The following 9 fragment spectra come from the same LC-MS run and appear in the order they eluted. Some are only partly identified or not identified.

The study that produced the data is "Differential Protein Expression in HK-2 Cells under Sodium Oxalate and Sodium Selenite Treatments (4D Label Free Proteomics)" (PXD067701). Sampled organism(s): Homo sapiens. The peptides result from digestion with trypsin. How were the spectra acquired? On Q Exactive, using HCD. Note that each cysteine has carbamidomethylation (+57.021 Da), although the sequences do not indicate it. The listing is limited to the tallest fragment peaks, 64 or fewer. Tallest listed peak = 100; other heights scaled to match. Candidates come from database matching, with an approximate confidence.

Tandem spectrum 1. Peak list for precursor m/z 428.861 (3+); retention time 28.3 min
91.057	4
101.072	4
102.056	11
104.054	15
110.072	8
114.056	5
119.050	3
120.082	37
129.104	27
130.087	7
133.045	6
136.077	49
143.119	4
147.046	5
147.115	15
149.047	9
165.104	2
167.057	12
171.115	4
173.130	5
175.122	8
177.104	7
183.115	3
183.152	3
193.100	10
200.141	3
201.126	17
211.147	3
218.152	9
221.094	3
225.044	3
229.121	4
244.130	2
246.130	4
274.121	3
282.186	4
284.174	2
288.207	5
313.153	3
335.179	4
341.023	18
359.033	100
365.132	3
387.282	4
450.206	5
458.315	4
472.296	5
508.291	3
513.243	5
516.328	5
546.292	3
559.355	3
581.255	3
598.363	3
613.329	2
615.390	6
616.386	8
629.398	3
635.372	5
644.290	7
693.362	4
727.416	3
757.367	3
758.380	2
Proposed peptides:
#1 YGFCIMDNHK | highly likely
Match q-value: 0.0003
Peak annotations: 147.115 -> y1+, 284.174 -> y2+, 513.243 -> y4+, 644.290 -> y5+, 757.367 -> y6+, 221.094 -> b2+, 129.104 -> y1-H2O+, 130.087 -> y1-NH3+, 450.206 -> y7-H2O++, 193.100 -> a2+, 365.132 -> internal GFC, 104.054 -> M immonium, 110.072 -> H immonium, 120.082 -> F immonium, 133.045 -> C(cam) immonium, 136.077 -> Y immonium

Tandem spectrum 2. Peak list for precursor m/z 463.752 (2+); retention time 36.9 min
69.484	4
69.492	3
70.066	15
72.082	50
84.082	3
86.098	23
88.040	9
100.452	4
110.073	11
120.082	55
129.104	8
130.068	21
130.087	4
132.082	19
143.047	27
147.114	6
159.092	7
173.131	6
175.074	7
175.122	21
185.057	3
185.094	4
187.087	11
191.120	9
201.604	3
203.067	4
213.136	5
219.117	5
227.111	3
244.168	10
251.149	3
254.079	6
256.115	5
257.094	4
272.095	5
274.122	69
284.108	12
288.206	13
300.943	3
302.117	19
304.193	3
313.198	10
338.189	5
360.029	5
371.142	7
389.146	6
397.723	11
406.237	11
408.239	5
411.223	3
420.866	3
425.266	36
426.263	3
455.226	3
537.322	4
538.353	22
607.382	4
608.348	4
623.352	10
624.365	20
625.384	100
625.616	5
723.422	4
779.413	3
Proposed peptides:
#1 DWSIHLR | almost certain
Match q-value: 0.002
Peak annotations: 175.122 -> y1+, 288.206 -> y2+, 425.266 -> y3+, 538.353 -> y4+, 625.384 -> y5+, 313.198 -> y5++, 406.237 -> y6++, 302.117 -> b2+, 389.146 -> b3+, 408.239 -> y3-NH3+, 607.382 -> y5-H2O+, 304.193 -> y5-H2O++, 397.723 -> y6-NH3++, 284.108 -> b2-H2O+, 371.142 -> b3-H2O+, 88.040 -> a1+, 274.122 -> a2+, 338.189 -> internal SIH, 86.098 -> L/I immonium, 110.073 -> H immonium, 159.092 -> W immonium

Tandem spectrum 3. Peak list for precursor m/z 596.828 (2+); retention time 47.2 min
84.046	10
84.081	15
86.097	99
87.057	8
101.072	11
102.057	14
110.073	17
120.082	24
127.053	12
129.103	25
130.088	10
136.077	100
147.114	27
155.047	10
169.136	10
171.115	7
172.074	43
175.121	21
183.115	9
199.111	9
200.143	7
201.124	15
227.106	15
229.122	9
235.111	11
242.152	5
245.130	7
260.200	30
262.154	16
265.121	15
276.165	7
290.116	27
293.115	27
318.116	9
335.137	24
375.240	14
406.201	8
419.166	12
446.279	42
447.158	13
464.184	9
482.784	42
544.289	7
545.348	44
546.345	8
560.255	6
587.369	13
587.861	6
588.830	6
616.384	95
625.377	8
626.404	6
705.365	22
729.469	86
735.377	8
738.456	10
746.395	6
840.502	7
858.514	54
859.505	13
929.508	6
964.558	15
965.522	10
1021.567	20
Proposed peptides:
#1 GNYELAVALSR | almost certain
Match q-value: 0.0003
Peak annotations: 175.121 -> y1+, 262.154 -> y2+, 375.240 -> y3+, 446.279 -> y4+, 545.348 -> y5+, 616.384 -> y6+, 729.469 -> y7+, 858.514 -> y8+, 172.074 -> b2+, 335.137 -> b3+, 464.184 -> b4+, 245.130 -> y2-NH3+, 840.502 -> y8-H2O+, 155.047 -> b2-NH3+, 447.158 -> b4-NH3+, 171.115 -> internal AV, 183.115 -> internal LS-H2O, 201.124 -> internal LS, 242.152 -> internal AVA, 265.121 -> internal YE-CO, 293.115 -> internal YE, 406.201 -> internal YEL, 84.046 -> E-H2O immonium, 86.097 -> L/I immonium, 87.057 -> N immonium, 102.057 -> E immonium, 136.077 -> Y immonium

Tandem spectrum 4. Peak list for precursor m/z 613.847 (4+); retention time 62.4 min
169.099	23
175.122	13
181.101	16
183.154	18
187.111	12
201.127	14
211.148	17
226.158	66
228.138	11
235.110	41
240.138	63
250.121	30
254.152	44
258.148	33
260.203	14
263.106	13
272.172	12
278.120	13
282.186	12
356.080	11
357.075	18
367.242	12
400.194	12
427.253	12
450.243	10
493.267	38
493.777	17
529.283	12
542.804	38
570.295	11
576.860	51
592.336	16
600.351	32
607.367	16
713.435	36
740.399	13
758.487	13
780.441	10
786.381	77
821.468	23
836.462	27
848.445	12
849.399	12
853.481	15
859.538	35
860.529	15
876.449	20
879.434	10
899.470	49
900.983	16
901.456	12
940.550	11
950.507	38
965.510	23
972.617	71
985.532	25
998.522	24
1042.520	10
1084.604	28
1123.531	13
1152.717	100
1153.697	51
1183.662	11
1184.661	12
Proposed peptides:
#1 VSALPLAPNHLGGGAVVLGAESHASK | highly likely
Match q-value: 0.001
Peak annotations: 529.283 -> y5+, 786.381 -> y8+, 899.470 -> y9+, 450.243 -> y9++, 998.522 -> y10+, 900.983 -> y19++, 187.111 -> b2+, 258.148 -> b3+, 740.399 -> b24+++, 169.099 -> b2-H2O+, 240.138 -> b3-H2O+, 853.481 -> b19-H2O++, 228.138 -> internal LGG, 282.186 -> internal ALP

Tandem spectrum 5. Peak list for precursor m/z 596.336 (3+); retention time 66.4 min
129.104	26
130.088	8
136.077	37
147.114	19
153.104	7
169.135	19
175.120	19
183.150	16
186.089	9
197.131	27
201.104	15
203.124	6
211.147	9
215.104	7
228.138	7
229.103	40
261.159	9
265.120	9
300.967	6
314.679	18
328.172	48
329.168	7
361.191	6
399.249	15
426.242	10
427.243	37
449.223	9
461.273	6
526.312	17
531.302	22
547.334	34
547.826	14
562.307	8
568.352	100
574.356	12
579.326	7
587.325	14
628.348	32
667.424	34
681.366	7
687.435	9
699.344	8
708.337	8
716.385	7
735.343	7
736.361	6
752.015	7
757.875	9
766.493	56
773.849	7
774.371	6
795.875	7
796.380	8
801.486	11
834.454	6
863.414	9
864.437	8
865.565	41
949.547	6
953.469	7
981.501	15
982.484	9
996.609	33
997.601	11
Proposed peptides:
#1 HTVLQTSADFIDALKK | more likely than not
Peak annotations: 147.114 -> y1+, 574.356 -> y5+, 687.435 -> y6+, 949.547 -> y8+, 579.326 -> b5+, 953.469 -> b9+, 129.104 -> y1-H2O+, 130.088 -> y1-NH3+, 716.385 -> y13-H2O++, 562.307 -> b5-NH3+

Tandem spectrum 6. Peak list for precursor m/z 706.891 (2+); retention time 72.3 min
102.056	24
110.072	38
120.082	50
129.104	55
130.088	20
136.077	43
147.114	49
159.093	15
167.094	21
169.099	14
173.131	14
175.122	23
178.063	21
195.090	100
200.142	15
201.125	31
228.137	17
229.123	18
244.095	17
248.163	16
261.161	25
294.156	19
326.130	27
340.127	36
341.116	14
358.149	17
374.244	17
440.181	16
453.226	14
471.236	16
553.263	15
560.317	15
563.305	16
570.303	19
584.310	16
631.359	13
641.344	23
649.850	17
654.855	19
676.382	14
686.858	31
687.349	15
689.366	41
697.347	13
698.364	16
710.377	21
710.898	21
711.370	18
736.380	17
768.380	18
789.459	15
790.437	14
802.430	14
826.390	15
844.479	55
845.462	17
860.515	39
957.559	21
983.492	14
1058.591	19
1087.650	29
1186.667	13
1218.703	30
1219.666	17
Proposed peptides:
#1 GHMNIALLSDLTK | almost certain
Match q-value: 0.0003
Peak annotations: 147.114 -> y1+, 248.163 -> y2+, 563.305 -> y5+, 676.382 -> y6+, 789.459 -> y7+, 860.515 -> y8+, 1087.650 -> y10+, 1218.703 -> y11+, 195.090 -> b2+, 326.130 -> b3+, 440.181 -> b4+, 553.263 -> b5+, 129.104 -> y1-H2O+, 130.088 -> y1-NH3+, 167.094 -> a2+, 698.364 -> parent-NH3++, 110.072 -> H immonium

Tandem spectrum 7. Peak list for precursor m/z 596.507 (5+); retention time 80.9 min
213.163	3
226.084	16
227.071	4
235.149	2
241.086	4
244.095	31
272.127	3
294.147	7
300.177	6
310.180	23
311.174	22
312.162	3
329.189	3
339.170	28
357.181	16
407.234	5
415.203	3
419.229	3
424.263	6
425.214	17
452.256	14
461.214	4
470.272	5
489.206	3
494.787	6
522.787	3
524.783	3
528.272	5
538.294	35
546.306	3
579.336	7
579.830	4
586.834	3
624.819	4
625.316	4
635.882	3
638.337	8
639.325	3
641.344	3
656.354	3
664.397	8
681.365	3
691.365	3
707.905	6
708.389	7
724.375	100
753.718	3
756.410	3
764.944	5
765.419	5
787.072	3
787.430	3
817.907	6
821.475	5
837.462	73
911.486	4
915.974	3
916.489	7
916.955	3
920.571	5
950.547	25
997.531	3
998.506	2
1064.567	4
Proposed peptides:
#1 EDYVLVAGHYPVWSIAEHGPTHCLVK as its M+1 isotope | more likely than not
Peak annotations: 656.354 -> y5+, 911.486 -> y8+, 524.783 -> y9++, 624.819 -> y11++, 681.365 -> y12++, 817.907 -> y14++, 915.974 -> y16++, 997.531 -> y17++, 753.718 -> y20+++, 639.325 -> y5-NH3+, 419.229 -> y7-NH3++, 227.071 -> b2-H2O+, 489.206 -> b4-H2O+, 625.316 -> y11++ M+1

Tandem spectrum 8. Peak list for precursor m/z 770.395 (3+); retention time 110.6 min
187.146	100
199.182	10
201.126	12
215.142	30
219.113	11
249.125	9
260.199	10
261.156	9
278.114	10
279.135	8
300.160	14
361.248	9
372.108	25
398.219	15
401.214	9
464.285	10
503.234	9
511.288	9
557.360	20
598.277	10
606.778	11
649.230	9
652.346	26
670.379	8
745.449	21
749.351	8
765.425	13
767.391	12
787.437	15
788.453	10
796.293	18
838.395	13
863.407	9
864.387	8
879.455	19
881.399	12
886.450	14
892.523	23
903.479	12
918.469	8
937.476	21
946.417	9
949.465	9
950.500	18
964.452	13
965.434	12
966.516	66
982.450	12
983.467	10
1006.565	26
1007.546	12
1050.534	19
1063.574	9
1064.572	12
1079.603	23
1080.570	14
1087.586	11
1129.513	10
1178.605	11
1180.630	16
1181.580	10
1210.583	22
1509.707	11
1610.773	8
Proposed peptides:
#1 QPHEFQGGTFTISNLGMFGIK | highly likely
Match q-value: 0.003
Peak annotations: 260.199 -> y2+, 464.285 -> y4+, 652.346 -> y6+, 765.425 -> y7+, 966.516 -> y9+, 1079.603 -> y10+, 1180.630 -> y11+, 881.399 -> b8+, 982.450 -> b9+, 1129.513 -> b10+, 949.465 -> y9-NH3+, 749.351 -> b6-H2O+, 864.387 -> b8-NH3+, 964.452 -> b9-H2O+, 965.434 -> b9-NH3+, 606.778 -> b11-H2O++

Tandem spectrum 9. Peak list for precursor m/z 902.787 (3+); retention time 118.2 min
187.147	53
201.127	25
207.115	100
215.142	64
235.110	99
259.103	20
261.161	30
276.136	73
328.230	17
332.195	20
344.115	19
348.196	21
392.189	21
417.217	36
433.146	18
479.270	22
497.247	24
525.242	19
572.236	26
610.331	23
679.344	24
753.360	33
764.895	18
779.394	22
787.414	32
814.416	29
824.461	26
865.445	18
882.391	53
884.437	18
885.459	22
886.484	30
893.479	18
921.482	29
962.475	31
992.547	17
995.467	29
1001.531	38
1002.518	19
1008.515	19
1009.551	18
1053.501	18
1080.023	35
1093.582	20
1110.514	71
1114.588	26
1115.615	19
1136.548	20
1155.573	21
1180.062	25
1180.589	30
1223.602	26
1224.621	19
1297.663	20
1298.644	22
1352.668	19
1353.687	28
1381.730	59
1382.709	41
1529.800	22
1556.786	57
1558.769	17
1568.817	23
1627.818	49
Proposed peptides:
#1 AYLSIDAMDVAGEQQLDVEHNLFK | highly likely
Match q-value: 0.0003
Peak annotations: 261.161 -> y4++, 787.414 -> y6+, 886.484 -> y7+, 1001.531 -> y8+, 1114.588 -> y9+, 1556.786 -> y13+, 1627.818 -> y14+, 814.416 -> y14++, 1080.023 -> y19++, 1136.548 -> y20++, 1180.062 -> y21++, 235.110 -> b2+, 348.196 -> b3+, 1224.621 -> y10-H2O+, 1353.687 -> y11-NH3+, 417.217 -> b4-H2O+, 207.115 -> a2+, 433.146 -> internal DAMD